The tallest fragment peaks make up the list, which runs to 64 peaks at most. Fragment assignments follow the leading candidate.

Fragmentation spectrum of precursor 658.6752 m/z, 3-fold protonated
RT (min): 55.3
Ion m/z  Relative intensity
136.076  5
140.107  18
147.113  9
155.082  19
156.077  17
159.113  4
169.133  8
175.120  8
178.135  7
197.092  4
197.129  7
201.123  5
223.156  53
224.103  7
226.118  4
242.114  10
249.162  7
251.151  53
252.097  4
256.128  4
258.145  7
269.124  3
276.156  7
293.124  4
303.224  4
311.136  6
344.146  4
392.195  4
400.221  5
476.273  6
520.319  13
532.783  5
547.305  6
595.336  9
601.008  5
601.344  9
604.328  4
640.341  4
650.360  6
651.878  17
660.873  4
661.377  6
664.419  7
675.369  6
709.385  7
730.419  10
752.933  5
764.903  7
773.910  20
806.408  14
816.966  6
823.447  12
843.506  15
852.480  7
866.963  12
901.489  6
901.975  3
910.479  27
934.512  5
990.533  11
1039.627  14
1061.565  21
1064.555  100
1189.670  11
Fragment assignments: 147.113 y1, 155.082 b2, 224.103 b3-H2O, 242.114 b3, 258.145 y2-H2O, 276.156 y2, 311.136 b4-H2O, 344.146 int VED, 400.221 int QASI, 476.273 y4, 547.305 y5, 595.336 y10²⁺, 651.878 y11²⁺, 675.369 y6, 709.385 y12²⁺, 764.903 y13-H2O²⁺, 773.910 y13²⁺, 806.408 y7, 823.447 y14²⁺, 866.963 y15²⁺, 910.479 y16²⁺, 990.533 y8, 1061.565 y9, 1189.670 y10
First choice: GPSSVEDIKAK[Propionyl]MQASIEK, probability 0.85; alternatively none of these, probability 0.15
Calculated monoisotopic mass: 1973.0139 Da; Bonds covered: 15 of 17; Protein: Nucleophosmin (NPM1, P06748); Organism: Homo sapiens; Observed mass: 1973.004 Da; Order taken from the database: G1-P2, S15-I16

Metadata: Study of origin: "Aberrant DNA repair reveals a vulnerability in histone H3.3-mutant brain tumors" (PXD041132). Biological source: Homo sapiens. Sample conditions: strain: U2OS; material: cells (histone gel bands from total extract). Proteins were cut into peptides with trypsin. The fragmentation method was HCD, and the measurements were made on Q Exactive HF.